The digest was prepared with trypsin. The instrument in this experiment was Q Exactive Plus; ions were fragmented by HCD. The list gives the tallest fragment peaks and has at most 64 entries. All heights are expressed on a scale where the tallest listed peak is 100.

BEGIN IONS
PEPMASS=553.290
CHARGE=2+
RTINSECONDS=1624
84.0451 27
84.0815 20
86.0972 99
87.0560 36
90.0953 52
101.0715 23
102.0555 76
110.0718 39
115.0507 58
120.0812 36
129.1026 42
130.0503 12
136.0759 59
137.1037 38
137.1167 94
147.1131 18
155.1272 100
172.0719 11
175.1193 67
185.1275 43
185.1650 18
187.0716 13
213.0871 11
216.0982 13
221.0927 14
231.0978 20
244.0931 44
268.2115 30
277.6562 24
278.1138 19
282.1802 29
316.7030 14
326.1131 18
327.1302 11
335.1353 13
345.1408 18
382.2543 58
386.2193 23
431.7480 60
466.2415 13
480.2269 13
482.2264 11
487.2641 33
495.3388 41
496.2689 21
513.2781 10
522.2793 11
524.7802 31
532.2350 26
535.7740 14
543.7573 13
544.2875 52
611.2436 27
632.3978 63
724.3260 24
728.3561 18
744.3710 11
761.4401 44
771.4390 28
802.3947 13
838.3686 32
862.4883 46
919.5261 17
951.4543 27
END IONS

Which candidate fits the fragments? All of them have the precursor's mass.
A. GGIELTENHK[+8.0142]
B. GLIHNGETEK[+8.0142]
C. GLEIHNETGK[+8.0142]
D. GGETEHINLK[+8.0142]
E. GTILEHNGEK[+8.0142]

Select D (GGETEHINLK[+8.0142]).

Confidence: 0.99
Matched peaks: 155.1272 y(1), 86.0972 Imm-L/I, 137.1167 y(1)-H2O, 102.0555 Imm-E, 632.3978 y(5), 431.7480 y(7)^2+, 382.2543 y(3), 115.0507 b(2), 544.2875 precursor-H2O^2+, 862.4883 y(7), 761.4401 y(6), 244.0931 b(3), 495.3388 y(4), 110.0718 Imm-H, 87.0560 a(2), 487.2641 y(8)-H2O^2+, 838.3686 b(8), 524.7802 y(9)^2+, 268.2115 y(2), 611.2436 b(6), 84.0451 Imm-E-H2O, 951.4543 b(9), 724.3260 b(7), 496.2689 y(8)^2+, 231.0978 internal-ET, 345.1408 b(4), 316.7030 y(5)^2+, 216.0982 a(3), 187.0716 internal-GE, 213.0871 internal-ET-H2O, 327.1302 b(4)-H2O